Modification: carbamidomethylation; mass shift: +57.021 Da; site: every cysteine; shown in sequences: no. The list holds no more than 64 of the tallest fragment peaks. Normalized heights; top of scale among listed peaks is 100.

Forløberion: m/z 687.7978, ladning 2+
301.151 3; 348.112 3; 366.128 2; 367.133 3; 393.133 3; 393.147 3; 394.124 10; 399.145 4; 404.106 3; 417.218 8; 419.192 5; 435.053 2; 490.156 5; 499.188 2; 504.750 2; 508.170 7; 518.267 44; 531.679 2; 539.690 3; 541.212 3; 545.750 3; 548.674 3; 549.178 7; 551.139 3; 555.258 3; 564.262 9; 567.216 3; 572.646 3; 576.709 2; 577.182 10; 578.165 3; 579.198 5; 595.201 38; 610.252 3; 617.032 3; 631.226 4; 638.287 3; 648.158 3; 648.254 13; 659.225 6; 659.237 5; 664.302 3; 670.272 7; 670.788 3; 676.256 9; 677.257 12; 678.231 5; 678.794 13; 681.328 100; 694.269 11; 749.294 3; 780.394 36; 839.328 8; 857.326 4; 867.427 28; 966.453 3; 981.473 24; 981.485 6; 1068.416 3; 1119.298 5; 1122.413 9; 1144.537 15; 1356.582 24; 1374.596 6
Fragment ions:
417.218	y4+
518.267	y5+
681.328	y6+
780.394	y7+
867.427	y8+
981.473	y9+
1144.537	y10+
394.124	b3+
508.170	b4+
595.201	b5+
694.269	b6+
857.326	b7+
664.302	y6-NH3+
564.262	y10-NH3++
490.156	b4-H2O+
577.182	b5-H2O+
578.165	b5-NH3+
676.256	b6-H2O+
839.328	b7-H2O+
1068.416	b9-H2O+
366.128	a3+
678.794	precursor-H2O++
1374.596	precursor+
301.151	int(NSV)
Interpretation: DDYNSVYTQGGR - 0.99
Mods: none
Formula: C57H83N17O23
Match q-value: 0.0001
From protein: TonB-dependent receptor (CCNA_03227, A0A0H3CB54)
Position in protein: 254-265
Taxon: Caulobacter vibrioides

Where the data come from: The biological source of the sample is Caulobacter vibrioides NA1000. Conditions of this sample: strain: NA1000; medium: PYE. Proteins were cut into peptides with trypsin. Instrument: timsTOF Pro.